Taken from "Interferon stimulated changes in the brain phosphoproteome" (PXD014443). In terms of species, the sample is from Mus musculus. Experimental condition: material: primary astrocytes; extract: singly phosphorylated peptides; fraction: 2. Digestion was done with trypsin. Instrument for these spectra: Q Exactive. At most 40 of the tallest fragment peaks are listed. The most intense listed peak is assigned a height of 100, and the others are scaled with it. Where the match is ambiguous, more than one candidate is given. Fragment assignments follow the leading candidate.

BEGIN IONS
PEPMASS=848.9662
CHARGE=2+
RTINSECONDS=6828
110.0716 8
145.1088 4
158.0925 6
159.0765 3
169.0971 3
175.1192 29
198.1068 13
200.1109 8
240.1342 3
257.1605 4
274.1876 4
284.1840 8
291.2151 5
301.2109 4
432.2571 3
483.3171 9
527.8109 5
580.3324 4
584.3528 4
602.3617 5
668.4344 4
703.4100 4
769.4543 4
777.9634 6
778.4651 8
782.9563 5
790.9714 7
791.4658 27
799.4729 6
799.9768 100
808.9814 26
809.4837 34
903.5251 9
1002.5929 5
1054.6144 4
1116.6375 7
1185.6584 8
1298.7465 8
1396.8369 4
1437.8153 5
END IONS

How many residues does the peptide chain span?
It has 14 residues.

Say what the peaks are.
y1 +R at 175.1192 | y2 +V at 274.1876 | y4 +GT at 432.2571 | y6 +GL at 602.3617 | y7 +T at 703.4100 | y9 +SL at 903.5251 | y10 +V at 1002.5929 | y11 +N at 1116.6375 | b1 +[iTRAQ4plex]-R at 301.2109 | y1-NH3 at 158.0925 | y2-NH3 at 257.1605 | y6-H2O at 584.3528 | y8-NH3 at 799.4729 | y12-H3PO4 at 1185.6584 | y13-H3PO4 at 1298.7465 | b3-H3PO4 at 483.3171 | b9-H3PO4 at 1054.6144 | b9-H3PO4²⁺ at 527.8109 | parent-H3PO4²⁺ at 799.9768 | internal TG at 159.0765 | cleaved tag at 145.1088

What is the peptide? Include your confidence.
[iTRAQ4plex]-RLS[Phospho]NVSLTGLGTVR
Assignment confidence: very strong, 99%

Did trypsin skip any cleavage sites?
1, on the C-terminal side of R1.

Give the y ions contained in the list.
y1, y2, y4, y6, y7, y9, y10 and y11.

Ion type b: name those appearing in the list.
b1.